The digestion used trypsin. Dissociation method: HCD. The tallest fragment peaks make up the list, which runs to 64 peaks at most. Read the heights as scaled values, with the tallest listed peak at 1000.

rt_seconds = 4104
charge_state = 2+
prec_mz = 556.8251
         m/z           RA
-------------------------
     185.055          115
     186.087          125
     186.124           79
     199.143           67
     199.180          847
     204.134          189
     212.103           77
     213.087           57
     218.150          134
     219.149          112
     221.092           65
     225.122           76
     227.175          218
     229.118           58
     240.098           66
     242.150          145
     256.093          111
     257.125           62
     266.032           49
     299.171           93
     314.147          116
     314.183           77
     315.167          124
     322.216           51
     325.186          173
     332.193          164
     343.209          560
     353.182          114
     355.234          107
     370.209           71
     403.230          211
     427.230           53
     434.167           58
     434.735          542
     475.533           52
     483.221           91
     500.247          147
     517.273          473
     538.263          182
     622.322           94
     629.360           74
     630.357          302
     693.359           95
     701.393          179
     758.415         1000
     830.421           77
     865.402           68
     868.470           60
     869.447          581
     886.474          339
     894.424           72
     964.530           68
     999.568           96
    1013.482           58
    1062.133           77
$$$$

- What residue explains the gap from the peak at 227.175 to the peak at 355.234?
  A difference of 128.059 is observed; it matches glutamine (Q), residue mass 128.059.

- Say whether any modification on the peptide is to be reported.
  None.

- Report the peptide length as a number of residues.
  It has 11 residues.

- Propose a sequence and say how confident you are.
  LLQGAINAQGK (0.99)

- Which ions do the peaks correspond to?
  186.087 [int(QG)], 186.124 [y2-H2O], 199.180 [a2], 204.134 [y2], 227.175 [b2], 242.150 [int(LQ)], 257.125 [int(QGA)], 299.171 [int(LQG)], 314.147 [int(NAQ)], 314.183 [y3-H2O], 315.167 [y3-NH3], 332.193 [y3], 355.234 [b3], 370.209 [int(LQGA)], 403.230 [y4], 427.230 [int(INAQ)], 500.247 [y5-NH3], 517.273 [y5], 630.357 [y6], 701.393 [y7], 758.415 [y8], 869.447 [y9-NH3], 886.474 [y9]

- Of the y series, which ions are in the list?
  y2, y3, y4, y5, y6, y7, y8 and y9.